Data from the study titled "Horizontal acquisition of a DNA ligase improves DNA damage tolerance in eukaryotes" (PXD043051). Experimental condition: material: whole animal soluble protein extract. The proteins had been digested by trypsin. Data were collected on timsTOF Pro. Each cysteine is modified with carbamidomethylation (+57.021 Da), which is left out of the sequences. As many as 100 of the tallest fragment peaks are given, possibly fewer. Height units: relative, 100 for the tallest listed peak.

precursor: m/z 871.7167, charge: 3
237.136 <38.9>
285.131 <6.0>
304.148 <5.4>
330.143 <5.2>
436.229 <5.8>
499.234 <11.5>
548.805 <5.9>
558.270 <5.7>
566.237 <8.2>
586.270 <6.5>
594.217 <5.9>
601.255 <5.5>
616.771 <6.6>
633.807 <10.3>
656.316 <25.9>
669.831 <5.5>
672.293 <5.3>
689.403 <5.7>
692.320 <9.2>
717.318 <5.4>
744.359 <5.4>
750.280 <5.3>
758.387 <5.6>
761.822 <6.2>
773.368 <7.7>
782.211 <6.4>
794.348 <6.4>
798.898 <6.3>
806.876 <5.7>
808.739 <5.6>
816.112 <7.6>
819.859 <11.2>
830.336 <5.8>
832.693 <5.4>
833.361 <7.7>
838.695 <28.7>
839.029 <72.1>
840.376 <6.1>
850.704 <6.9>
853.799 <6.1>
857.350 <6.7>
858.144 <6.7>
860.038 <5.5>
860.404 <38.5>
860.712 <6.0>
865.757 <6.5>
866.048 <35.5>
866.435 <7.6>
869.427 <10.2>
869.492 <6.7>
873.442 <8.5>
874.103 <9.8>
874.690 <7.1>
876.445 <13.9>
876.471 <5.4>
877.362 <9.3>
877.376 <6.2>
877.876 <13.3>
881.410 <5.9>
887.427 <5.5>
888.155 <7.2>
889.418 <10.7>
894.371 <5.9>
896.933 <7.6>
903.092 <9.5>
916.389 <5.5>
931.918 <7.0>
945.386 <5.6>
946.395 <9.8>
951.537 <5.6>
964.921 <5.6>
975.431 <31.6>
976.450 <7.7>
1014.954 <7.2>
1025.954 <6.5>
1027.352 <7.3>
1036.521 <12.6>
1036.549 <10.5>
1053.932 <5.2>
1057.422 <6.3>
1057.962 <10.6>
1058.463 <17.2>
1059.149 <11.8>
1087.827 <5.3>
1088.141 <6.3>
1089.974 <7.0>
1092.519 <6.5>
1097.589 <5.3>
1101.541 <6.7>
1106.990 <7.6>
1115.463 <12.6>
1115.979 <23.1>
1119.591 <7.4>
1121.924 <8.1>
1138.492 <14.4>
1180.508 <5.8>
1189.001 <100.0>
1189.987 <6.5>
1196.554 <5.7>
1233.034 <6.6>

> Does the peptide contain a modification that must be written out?
No, there is none to report.

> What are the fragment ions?
436.229 → y3
656.316 → y5
860.404 → y7
975.431 → y8
1138.492 → y9
633.807 → y10^2
1057.962 → y17^2
1115.463 → y18^2
1189.001 → y19^2
838.695 → y20^3
237.136 → b2
499.234 → b4
586.270 → b5
945.386 → b8
566.237 → b9^2
616.771 → b10^2
819.859 → b13^2
877.376 → b14^2
1180.508 → y19-NH3^2
558.270 → a5
866.048 → precursor-NH3^3
839.029 → y20^3 13C
1058.463 → y17^2 13C

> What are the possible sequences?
{"VHFDSTEEWTDKYDGFGYNFR": 0.99}